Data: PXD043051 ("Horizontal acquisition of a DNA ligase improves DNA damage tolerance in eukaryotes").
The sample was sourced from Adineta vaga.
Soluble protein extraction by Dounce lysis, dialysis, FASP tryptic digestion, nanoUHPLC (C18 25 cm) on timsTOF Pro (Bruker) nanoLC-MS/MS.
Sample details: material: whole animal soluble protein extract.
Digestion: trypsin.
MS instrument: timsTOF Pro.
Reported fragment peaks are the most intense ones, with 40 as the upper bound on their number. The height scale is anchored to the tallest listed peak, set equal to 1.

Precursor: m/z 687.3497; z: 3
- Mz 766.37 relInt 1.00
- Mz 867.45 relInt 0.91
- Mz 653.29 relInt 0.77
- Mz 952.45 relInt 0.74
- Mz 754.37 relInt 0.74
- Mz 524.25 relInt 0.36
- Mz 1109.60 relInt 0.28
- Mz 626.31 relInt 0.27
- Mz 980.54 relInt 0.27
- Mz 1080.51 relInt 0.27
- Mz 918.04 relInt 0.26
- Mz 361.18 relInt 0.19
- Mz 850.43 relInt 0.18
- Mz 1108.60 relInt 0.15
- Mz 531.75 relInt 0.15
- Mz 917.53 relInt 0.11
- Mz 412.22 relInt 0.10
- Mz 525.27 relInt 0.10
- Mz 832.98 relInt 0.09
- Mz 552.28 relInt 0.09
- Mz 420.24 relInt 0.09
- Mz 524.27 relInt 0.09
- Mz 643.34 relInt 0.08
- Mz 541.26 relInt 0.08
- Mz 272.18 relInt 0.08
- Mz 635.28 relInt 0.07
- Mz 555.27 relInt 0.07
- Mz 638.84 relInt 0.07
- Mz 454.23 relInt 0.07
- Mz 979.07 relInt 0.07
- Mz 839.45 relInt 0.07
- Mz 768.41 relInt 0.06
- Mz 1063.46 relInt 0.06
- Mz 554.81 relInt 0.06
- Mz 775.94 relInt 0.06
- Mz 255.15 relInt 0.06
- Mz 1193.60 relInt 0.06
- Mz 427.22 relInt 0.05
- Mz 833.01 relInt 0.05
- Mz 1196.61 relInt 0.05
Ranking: no peptide assigned
Neutral mass: 2059.027 Da